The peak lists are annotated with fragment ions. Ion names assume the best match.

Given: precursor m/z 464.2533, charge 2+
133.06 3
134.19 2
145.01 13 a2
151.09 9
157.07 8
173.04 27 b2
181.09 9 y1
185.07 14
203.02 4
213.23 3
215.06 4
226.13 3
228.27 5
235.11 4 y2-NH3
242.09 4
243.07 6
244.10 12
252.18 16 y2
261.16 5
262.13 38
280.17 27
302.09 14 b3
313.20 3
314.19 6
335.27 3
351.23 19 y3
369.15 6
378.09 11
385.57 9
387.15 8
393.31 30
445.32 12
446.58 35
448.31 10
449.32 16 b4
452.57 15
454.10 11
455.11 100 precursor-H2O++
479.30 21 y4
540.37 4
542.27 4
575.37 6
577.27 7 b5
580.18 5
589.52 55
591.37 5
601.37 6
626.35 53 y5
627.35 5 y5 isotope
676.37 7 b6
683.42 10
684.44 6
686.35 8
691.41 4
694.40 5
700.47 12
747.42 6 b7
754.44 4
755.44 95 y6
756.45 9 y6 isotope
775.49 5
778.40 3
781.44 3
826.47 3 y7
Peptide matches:
#1 TAEFQVAR[+6.0201] (prob. 0.99)
Precursor error: +0.4 ppm | Matched intensity: 49% | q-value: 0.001 | Protein: Phenylalanine--tRNA ligase beta subunit (FARSB, Q9NSD9) | Taxon: Homo sapiens | Neutral mass: 926.492 Da | Order not fixed by the main ion series: none

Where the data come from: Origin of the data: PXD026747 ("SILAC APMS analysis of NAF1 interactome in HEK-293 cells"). The biological source of the sample is Homo sapiens. Proteins were proteolysed with trypsin. For these measurements the instrument was LTQ Orbitrap Elite. Fragment masses are of low resolution, good to about 0.5 m/z.